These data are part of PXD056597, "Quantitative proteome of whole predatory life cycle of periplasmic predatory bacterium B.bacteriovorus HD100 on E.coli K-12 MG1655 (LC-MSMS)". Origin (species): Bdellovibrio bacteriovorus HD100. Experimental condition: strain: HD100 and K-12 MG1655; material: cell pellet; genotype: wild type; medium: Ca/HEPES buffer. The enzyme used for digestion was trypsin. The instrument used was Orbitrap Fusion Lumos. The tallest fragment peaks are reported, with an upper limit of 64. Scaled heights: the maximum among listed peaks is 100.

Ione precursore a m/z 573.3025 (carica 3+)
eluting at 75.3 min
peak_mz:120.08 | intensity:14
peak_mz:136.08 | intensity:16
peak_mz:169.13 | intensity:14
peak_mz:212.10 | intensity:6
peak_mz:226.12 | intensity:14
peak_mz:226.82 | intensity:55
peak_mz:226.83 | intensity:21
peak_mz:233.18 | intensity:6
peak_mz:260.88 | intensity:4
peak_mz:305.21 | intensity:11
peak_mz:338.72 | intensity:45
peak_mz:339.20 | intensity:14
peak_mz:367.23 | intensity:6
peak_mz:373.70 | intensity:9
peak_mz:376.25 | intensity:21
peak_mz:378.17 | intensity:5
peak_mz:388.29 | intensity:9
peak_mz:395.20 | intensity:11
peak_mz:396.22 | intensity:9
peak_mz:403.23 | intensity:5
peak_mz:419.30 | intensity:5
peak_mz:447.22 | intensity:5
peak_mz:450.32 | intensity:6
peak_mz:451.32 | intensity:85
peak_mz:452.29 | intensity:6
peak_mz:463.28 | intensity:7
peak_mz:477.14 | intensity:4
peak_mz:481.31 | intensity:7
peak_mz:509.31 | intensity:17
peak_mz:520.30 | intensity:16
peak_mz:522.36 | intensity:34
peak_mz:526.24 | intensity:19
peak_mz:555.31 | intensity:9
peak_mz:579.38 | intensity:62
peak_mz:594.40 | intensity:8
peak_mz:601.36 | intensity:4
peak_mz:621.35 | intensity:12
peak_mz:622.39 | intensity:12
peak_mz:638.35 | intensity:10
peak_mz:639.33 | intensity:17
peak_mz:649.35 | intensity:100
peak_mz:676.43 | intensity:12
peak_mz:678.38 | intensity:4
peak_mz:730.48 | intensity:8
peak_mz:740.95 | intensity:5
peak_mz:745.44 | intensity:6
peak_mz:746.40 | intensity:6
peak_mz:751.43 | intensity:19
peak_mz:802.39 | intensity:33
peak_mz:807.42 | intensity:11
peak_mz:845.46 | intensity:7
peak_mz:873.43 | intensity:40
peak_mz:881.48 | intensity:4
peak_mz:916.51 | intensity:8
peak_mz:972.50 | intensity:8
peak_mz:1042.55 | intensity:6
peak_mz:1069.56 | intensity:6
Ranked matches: {"[+304.2071]-ASGEPVAYIMGYR": "99%"}
Mods: a TMTpro tag on the N-terminus | Calculated mass: 1716.8830 Da | Matched intensity: 37% | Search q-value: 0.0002 | Species: Bdellovibrio bacteriovorus
Assigned peaks: 395.20 = y3, 526.24 = y4, 639.33 = y5, 802.39 = y6, 873.43 = y7, 972.50 = y8, 1069.56 = y9, 376.25 = b1, 463.28 = b2, 520.30 = b3, 649.35 = b4, 746.40 = b5, 845.46 = b6, 916.51 = b7, 378.17 = y3-NH3, 621.35 = a4, 136.08 = Y immonium, 305.21 = cleaved tag